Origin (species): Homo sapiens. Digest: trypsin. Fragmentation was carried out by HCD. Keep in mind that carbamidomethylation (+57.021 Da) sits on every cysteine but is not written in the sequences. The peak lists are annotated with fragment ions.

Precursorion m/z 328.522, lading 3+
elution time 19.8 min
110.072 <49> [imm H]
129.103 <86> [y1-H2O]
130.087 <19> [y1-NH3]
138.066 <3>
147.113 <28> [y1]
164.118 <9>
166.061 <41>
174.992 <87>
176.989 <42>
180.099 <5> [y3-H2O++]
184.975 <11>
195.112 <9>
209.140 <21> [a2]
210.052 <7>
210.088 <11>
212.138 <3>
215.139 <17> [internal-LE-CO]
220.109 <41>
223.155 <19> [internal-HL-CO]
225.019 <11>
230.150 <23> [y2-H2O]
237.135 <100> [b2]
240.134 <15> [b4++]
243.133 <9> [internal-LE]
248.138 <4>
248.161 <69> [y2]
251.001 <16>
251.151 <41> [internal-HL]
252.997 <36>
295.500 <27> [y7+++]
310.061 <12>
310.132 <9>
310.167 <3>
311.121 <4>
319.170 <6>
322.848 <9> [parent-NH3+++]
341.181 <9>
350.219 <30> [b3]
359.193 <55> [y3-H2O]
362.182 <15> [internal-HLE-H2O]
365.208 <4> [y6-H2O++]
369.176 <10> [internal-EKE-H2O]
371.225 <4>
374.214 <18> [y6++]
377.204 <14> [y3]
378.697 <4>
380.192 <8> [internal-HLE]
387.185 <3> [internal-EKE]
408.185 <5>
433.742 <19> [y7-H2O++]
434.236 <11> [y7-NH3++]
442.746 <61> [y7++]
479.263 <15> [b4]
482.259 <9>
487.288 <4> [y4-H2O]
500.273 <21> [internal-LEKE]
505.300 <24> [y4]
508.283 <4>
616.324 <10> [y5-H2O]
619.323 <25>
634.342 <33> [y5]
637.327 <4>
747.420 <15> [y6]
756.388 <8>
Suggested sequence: VHLEKETK - secure
Molecular formula: C43H74N12O14
Cleavages seen: 7 of 7
Taxon: Homo sapiens
Order not fixed by the main ion series: none